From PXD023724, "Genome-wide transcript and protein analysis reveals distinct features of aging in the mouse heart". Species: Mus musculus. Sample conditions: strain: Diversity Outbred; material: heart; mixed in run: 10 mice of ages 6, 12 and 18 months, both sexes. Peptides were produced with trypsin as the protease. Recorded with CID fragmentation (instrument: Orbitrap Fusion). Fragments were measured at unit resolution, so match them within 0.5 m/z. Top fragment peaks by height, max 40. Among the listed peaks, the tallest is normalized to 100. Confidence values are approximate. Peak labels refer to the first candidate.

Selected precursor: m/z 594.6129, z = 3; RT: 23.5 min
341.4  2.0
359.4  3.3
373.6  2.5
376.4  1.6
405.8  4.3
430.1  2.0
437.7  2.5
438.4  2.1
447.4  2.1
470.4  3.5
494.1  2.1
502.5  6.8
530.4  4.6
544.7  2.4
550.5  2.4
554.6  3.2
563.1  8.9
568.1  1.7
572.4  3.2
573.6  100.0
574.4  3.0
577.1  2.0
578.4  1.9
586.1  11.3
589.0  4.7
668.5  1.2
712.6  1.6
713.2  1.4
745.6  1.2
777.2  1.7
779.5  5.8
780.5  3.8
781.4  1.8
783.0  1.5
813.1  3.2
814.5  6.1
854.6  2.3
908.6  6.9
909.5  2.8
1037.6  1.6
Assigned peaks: {"447.4": "y(2) +AK[+229.1629]", "502.5": "y(6)++", "779.5": "b(4)", "908.6": "b(5) +E", "1037.6": "b(6) +E", "470.4": "b(2)-NH3", "780.5": "b(4) iso1", "909.5": "b(5) iso1"}
Top hit: [+229.1629]-EQYEEEM[+15.9949]EAK[+229.1629] + a sodium ion in place of a proton (+21.982 Da) (site open)
Reliability: 90%
Not ruled out: nothing close
Organism: Mus musculus
Observed mass: 1780.817 Da